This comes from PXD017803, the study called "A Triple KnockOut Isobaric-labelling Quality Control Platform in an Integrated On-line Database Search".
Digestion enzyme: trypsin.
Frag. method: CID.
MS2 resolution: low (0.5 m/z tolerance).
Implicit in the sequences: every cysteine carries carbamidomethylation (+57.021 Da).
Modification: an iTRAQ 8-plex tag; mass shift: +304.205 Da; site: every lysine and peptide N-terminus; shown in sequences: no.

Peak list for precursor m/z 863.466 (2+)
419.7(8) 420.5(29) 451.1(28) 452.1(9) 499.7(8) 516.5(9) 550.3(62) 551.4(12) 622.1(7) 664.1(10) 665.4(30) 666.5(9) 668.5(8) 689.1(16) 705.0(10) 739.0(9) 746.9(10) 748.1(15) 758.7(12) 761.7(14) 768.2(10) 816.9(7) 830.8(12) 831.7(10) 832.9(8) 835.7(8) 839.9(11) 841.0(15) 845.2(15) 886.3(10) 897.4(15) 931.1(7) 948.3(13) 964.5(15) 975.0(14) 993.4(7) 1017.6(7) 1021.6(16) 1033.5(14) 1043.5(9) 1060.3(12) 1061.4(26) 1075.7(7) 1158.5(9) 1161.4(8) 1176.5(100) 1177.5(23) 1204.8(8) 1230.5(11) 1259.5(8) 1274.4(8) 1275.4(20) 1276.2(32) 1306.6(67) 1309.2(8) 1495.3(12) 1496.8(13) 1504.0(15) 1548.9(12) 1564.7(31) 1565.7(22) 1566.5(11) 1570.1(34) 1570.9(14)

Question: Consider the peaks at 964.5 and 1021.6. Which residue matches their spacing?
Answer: Observed 57.1, residue mass 57.0, matched to glycine (G).

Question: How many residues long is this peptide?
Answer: Residues: 11.

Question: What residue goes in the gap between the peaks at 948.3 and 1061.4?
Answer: Between the peaks lies a gap of 113.1, matching leucine or isoleucine (L/I), for which the residue mass is 113.1.

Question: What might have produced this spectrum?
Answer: DGNNGGEIDVK
Estimated confidence: 99%

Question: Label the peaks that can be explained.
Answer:
- y2, 550.3
- y2 isotope, 551.4
- y3, 665.4
- y3 isotope, 666.5
- b7, 948.3
- y6, 964.5
- y7, 1021.6
- b8, 1061.4
- b9-H2O, 1158.5
- b9, 1176.5
- b9 isotope, 1177.5
- y10, 1306.6

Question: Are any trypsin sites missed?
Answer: Count: 0.

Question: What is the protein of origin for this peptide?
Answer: Homocitrate dehydratase, mitochondrial (ACO2, P39533), residues 738 to 748.